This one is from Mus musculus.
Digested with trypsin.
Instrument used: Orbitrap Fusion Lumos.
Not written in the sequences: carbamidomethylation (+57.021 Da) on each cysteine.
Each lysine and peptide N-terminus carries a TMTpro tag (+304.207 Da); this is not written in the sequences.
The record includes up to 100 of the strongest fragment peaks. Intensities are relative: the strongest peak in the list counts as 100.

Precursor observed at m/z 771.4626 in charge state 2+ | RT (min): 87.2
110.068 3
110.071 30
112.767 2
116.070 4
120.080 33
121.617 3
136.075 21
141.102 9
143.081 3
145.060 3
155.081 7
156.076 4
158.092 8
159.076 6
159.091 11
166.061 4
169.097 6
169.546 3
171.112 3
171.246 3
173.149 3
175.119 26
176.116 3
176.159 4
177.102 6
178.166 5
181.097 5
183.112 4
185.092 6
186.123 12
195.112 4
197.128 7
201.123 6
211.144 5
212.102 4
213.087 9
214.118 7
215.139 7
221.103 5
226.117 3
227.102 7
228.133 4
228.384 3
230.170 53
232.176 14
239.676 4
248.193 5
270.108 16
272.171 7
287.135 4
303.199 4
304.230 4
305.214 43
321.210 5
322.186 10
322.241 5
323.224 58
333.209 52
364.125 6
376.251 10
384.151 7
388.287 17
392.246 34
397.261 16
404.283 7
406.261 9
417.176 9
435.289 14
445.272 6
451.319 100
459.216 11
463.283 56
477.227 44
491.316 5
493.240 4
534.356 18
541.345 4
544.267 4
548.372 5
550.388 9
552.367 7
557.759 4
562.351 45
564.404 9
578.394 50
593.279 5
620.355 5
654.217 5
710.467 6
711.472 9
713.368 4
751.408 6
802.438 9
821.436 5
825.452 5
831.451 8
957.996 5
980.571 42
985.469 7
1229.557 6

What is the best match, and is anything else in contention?
* SAVPGDFLK (confidence 98%)

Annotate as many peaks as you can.
immonium F: 120.080
internal-PGD: 270.108
tag ion: 305.214
b1: 392.246
internal-PGDF: 417.176
a2: 435.289
b2-H2O: 445.272
y1: 451.319
b2: 463.283
a3: 534.356
b3: 562.351
y2: 564.404
y3: 711.472
b6: 831.451
y6: 980.571

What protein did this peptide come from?
Protein KTI12 homolog (Kti12, Q9D1R2), residues 288 to 296.

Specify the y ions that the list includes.
y1, y2, y3 and y6.